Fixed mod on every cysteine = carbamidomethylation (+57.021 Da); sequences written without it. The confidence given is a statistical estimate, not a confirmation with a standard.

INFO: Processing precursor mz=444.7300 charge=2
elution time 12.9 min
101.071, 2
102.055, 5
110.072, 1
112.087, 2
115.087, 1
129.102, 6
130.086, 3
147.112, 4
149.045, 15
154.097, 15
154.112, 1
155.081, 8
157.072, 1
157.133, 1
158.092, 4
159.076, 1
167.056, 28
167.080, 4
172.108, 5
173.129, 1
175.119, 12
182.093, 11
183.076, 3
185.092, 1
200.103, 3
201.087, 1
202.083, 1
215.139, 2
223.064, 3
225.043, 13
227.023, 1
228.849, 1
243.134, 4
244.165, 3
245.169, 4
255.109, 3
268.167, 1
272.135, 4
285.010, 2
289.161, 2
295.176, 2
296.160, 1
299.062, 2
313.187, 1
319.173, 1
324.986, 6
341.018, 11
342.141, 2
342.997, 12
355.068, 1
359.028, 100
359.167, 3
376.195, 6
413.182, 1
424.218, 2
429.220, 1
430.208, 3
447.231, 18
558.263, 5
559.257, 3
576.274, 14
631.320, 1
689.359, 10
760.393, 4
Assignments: {"101.071": "a(1)", "102.055": "imm E", "112.087": "imm R-NH3", "158.092": "y(1)-NH3", "172.108": "a(2)", "175.119": "y(1)", "182.093": "b(2)-H2O", "183.076": "b(2)-NH3", "200.103": "b(2)", "295.176": "b(3)-H2O", "296.160": "b(3)-NH3", "313.187": "b(3)", "319.173": "y(3)", "424.218": "b(4)-NH3", "430.208": "y(4)-H2O", "558.263": "y(5)-H2O", "576.274": "y(5)", "689.359": "y(6)", "760.393": "y(7)"}
Matches:
  QALQESGR (prob. 90%)
  QALEQSGR (prob. 10%)
Mods: none | Calculated mass: 887.4461 Da | Backbone bonds with an ion: 5 of 7 | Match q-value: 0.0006 | Neutral mass: 887.445 Da | Order taken from the database: Q4-E5, S6-G7

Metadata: The sample was taken from Drosophila melanogaster. The study asks how Drosophila Neuroligin 2 (DNlg2) controls F-actin assembly at the neuromuscular junction. Mass spectrometry was used to find DNlg2-interacting proteins. One experiment used GFP-Trap pull-down of EGFP-tagged DNlg2 against a GFP-only control. The other used GST pull-downs of the extracellular and intracellular DNlg2 fragments incubated with adult fly head lysate. The sample: extract: affinity pull-down. Digestion of the proteins employed trypsin. MS/MS on Q Exactive, fragmentation by HCD.